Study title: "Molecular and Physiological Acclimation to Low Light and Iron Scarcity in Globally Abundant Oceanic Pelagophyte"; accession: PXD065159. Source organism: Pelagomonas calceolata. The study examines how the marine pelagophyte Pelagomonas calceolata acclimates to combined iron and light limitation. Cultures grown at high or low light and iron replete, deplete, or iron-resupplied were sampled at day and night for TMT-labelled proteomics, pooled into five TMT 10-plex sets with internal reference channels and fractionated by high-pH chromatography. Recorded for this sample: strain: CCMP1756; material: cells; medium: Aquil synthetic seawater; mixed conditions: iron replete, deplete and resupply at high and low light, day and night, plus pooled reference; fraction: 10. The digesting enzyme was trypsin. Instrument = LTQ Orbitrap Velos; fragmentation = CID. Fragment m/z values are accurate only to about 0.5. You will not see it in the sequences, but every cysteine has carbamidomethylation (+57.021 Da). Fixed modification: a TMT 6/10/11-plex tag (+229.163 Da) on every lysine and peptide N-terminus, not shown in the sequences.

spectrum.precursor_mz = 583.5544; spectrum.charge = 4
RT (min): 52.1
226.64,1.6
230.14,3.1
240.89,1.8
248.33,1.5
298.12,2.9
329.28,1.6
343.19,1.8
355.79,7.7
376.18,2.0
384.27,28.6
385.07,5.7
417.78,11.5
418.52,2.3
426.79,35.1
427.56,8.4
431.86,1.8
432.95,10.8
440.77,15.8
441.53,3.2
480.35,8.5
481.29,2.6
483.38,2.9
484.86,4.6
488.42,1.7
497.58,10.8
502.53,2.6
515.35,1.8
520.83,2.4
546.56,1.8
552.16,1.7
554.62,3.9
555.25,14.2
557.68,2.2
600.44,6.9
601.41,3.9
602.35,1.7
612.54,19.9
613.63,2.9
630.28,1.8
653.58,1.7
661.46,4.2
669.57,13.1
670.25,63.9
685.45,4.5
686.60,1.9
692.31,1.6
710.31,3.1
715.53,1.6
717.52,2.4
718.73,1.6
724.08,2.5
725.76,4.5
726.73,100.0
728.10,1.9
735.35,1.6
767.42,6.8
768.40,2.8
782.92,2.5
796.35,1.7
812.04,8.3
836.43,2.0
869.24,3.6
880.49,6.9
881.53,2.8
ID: LHDDGIIDDDEFRQGK
Estimated confidence: 0.99
Modifications: only the fixed ones | Molecular formula: C95[13C]8H161N25[15N]2O34 | Error: -1.0 ppm | Bond coverage: 8 of 15 | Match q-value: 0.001 | Neutral mass: 2330.188 Da | Order not shown by the fragments: L1-H2, I7-E11, R13-G15
Explained peaks: 355.79 (b4^2), 376.18 (y1), 384.27 (b5^2), 432.95 (y5^2), 440.77 (b6^2), 480.35 (b2), 481.29 (b2 isotope), 497.58 (b7^2 or y6^2), 555.25 (b8^2 or y7^2), 612.54 (y8^2 or b9^2), 669.57 (y9^2 or b10^2), 710.31 (b4), 717.52 (y4), 726.73 (y10^2), 767.42 (b5), 768.40 (b5 isotope), 782.92 (y11^2), 869.24 (y13^2), 880.49 (b6), 881.53 (b6 isotope)